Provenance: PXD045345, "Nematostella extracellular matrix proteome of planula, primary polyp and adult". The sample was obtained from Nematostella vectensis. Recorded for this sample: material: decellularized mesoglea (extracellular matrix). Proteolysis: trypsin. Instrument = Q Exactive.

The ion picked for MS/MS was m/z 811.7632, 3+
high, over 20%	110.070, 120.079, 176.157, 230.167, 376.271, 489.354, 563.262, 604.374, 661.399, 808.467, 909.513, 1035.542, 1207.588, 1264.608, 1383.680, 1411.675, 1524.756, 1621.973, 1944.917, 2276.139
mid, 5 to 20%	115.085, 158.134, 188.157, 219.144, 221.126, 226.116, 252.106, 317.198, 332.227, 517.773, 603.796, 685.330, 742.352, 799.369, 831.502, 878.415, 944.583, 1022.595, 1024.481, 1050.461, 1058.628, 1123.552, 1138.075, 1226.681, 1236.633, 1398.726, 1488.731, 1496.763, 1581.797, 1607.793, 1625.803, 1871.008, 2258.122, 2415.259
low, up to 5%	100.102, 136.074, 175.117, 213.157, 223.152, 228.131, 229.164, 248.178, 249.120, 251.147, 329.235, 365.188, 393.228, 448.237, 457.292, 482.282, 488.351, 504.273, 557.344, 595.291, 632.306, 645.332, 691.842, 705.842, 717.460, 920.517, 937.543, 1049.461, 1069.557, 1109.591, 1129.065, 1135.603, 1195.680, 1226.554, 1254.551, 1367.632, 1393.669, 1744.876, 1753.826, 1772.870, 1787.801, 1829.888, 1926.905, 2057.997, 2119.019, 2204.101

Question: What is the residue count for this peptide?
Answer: The peptide has 16 residues.

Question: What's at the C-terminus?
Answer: Residue: lysine (K).

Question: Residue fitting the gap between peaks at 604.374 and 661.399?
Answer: Gap of 57.025 observed, consistent with residue mass 57.021 for glycine (G).

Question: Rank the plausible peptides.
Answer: (+229.16)-SMDK(+229.16)DGDGFITFGDLK(+229.16) (0.99)

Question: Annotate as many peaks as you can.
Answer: 1207.59: b7, 230.17: tag ion, 489.35: y2, 1411.68: b9, 1035.54: b5, 376.27: y1, 1383.68: a9, 909.51: y6, 661.40: y4, 563.26: b3, 1524.76: b10, 808.47: y5, 1264.61: b8, 1944.92: b14, 120.08: imm(F), 604.37: y3, 1226.68: y9, 1607.79: b11-18, 1625.80: b11, 1496.76: a10, 1871.01: y13, 1022.60: y7, 317.20: b1, 221.13: internal TF-28, 1398.73: y11, 920.52: b4, 1772.87: b12, 645.33: internal DK(+229.16)DG, 595.29: b7-18(2+), 1744.88: a12, 448.24: b2, 1926.91: b14-18, 2058.00: b15, 1829.89: b13, 249.12: internal TF, 1393.67: b9-18